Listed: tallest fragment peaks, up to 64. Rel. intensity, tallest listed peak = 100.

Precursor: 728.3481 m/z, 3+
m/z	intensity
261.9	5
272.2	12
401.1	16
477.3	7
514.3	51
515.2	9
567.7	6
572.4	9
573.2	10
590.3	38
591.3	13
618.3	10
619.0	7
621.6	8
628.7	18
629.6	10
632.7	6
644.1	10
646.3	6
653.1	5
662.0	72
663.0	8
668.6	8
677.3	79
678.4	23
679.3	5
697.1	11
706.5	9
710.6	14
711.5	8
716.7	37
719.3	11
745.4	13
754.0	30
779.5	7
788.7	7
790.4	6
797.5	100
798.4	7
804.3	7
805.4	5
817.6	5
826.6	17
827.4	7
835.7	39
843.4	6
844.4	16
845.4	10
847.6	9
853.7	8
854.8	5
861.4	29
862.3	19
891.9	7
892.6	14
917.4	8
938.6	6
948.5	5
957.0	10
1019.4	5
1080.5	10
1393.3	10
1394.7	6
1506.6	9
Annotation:
y2	272.2
y3	401.1
y4	514.3
y5	677.3
y6	790.4
y7	847.6
y9	1019.4
y10^2	567.7
y11^2	618.3
y12^2	662.0
y15^2	797.5
y16^2	853.7
b2	261.9
b4	477.3
b5	590.3
b8	861.4
b9	948.5
b13^2	668.6
b14^2	697.1
b15	1506.6
b15^2	754.0
b16^2	835.7
b17^2	891.9
b5-NH3	573.2
b8-H2O	843.4
b8-NH3	844.4
b16-H2O^2	826.6
y4+i	515.2
b5+i	591.3
y5+i	678.4
b8-NH3+i	845.4
b8+i	862.3
Match: FNTNIN[Deamidated]GVSTDN[Deamidated]GGLYIEPR [strong, 90%]
Modifications: deamidation on N6 and deamidation on N12 | Chemical formula: C94H143N25O35 | Bonds covered: 13 of 19 | Order not fixed by the main ion series: F1-N2, T3-N4, N6-V8, N12-G13, P19-R20

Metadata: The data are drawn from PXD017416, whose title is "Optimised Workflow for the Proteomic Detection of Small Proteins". The enzyme used for digestion was trypsin. Method used for fragmentation: CID. The fragment scans are low resolution (about ±0.5 m/z).